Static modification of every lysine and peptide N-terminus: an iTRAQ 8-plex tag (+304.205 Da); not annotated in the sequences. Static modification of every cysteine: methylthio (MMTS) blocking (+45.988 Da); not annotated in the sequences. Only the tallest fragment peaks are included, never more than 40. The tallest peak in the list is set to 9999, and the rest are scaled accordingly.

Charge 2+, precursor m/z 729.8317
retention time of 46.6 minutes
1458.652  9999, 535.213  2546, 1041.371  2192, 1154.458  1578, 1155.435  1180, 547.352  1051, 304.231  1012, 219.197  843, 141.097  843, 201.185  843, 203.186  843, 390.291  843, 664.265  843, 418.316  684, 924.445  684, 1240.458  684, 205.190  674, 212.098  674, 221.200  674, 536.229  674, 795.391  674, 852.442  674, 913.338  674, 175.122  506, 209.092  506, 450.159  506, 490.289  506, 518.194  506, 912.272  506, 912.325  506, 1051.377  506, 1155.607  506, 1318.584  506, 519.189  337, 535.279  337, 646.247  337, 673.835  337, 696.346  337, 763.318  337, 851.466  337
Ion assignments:
y1 +R: 175.122
y4 +PNC: 535.213
y5 +E: 664.265
y6 +V: 763.318
y7 +C: 912.325
y8 +E: 1041.371
b2 +LE: 547.352
b3 +C: 696.346
b4 +V: 795.391
b5 +E: 924.445
y4-NH3: 518.194
y5-H2O: 646.247
prec: 1458.652
Candidate: LECVEPNCR
Assignment confidence: firm, 99%
Elemental formula: C51[13C]7H99N16[15N]O18S4
Precursor error: +3.2 ppm
Cleavages seen: 6 of 8
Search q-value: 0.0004
Precursor neutral mass: 1457.649 Da
Order taken from the database: P6-C8

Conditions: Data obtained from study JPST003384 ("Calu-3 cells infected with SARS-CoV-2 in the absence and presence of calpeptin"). In terms of species, the sample is from Homo sapiens. Sample conditions: strain: Calu-3; material: cells. The proteins were cleaved with trypsin. Measured on TripleTOF 5600.